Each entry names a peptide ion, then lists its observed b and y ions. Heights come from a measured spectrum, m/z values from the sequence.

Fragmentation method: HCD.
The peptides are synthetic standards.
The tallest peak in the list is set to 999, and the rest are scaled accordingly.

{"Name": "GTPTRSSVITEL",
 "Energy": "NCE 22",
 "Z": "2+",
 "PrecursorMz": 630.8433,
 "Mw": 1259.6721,
 "MZ": [551.809, 899.495, 565.296, 362.192, 1000.542, 786.410, 261.145, 500.775, 475.276, 1102.610, 1129.585, 159.076, 132.102, 513.278, 687.342],
 "RelativeIntensity": [999, 928, 583, 547, 476, 333, 238, 238, 143, 143, 143, 71, 59, 36, 36],
 "annotation": ["y10^2+", "b9", "b11^2+", "y3", "b10", "b8", "y2", "b10^2+", "y4", "y10", "b11", "b2", "y1", "b5", "b7"]}

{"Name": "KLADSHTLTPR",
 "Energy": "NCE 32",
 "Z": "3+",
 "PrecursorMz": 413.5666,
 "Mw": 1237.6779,
 "MZ": [587.351, 486.303, 499.257, 373.219, 555.799, 272.172, 406.225, 362.709, 175.119, 463.738, 724.410, 926.469, 811.442, 326.674, 428.250, 515.282, 242.186, 377.198, 652.341, 997.506, 313.223],
 "RelativeIntensity": [999, 579, 430, 330, 320, 270, 260, 230, 200, 160, 120, 100, 80, 60, 60, 50, 40, 30, 30, 30, 20],
 "annotation": ["y5", "y4", "y9^2+", "y3", "y10^2+", "y2", "y7^2+", "y6^2+", "y1", "y8^2+", "y6", "y8", "y7", "b6^2+", "b4", "b5", "b2", "b7^2+", "b6", "y9", "b3"]}

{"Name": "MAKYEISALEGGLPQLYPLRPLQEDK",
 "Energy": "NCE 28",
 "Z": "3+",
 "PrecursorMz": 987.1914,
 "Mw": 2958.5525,
 "MZ": [1095.616, 798.941, 1112.602, 1596.874, 494.243, 623.286, 1169.144, 1258.679, 1363.693, 736.370, 1233.666, 147.113, 262.140, 729.378, 894.439, 912.504, 196.095, 548.311, 883.994, 981.506, 1069.086, 1136.566, 1250.609, 1315.197, 1371.763],
 "RelativeIntensity": [999, 908, 726, 726, 454, 454, 454, 454, 454, 363, 363, 272, 272, 272, 272, 272, 182, 182, 182, 182, 182, 182, 182, 182, 182],
 "annotation": ["y9", "y13^2+", "y20^2+", "y13", "b4", "b5", "y21^2+", "y10", "b13", "b6", "y22^2+", "y1", "y2", "y6", "b8", "y16^2+", "y3^2+", "y9^2+", "y15^2+", "b18^2+", "y19^2+", "b10", "b12", "y23^2+", "y11"]}